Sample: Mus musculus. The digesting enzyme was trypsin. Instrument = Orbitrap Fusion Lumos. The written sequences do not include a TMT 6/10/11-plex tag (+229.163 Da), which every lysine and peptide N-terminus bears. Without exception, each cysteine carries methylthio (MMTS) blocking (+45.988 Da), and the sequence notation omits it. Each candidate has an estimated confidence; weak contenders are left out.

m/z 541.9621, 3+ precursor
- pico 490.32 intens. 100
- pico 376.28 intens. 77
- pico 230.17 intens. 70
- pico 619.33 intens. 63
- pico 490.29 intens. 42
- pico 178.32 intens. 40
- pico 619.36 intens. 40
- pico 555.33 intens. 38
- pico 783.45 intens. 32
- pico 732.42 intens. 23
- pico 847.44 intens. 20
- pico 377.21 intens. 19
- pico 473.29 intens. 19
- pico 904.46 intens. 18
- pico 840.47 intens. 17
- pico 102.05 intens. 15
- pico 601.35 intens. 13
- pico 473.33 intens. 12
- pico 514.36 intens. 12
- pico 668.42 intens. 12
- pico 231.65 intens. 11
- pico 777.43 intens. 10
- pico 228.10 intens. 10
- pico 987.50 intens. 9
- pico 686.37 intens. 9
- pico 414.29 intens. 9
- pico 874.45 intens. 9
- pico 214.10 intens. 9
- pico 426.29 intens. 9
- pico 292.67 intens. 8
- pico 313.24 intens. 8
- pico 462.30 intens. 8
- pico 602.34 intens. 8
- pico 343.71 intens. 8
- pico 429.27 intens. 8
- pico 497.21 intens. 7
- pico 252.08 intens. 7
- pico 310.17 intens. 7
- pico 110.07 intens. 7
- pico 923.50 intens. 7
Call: M[Oxidation]IELDGTENK (tentative) or M[Oxidation]LELDGTENK (tentative)
I/L variants: identical fragment masses.
Neutral mass: 1622.864 Da
Interpreted peaks under the best match:
- pico 490.32 intens. 100 y2
- pico 376.28 intens. 77 y1
- pico 230.17 intens. 70 whole tag
- pico 619.33 intens. 63 b3
- pico 490.29 intens. 42 b2
- pico 178.32 intens. 40 none
- pico 619.36 intens. 40 y3
- pico 555.33 intens. 38 b3-64
- pico 783.45 intens. 32 b5-64
- pico 732.42 intens. 23 b4
- pico 847.44 intens. 20 b5
- pico 377.21 intens. 19 b1
- pico 473.29 intens. 19 y2-17
- pico 904.46 intens. 18 b6
- pico 840.47 intens. 17 b6-64
- pico 102.05 intens. 15 immonium E
- pico 601.35 intens. 13 y3-18
- pico 473.33 intens. 12 none
- pico 514.36 intens. 12 none
- pico 668.42 intens. 12 b4-64
- pico 231.65 intens. 11 none
- pico 777.43 intens. 10 y5
- pico 228.10 intens. 10 none
- pico 987.50 intens. 9 b7-18
- pico 686.37 intens. 9 none
- pico 414.29 intens. 9 none
- pico 874.45 intens. 9 y6-18
- pico 214.10 intens. 9 none
- pico 426.29 intens. 9 b2-64
- pico 292.67 intens. 8 none
- pico 313.24 intens. 8 none
- pico 462.30 intens. 8 a2
- pico 602.34 intens. 8 y3-17
- pico 343.71 intens. 8 none
- pico 429.27 intens. 8 none
- pico 497.21 intens. 7 none
- pico 252.08 intens. 7 none
- pico 310.17 intens. 7 none
- pico 110.07 intens. 7 none
- pico 923.50 intens. 7 none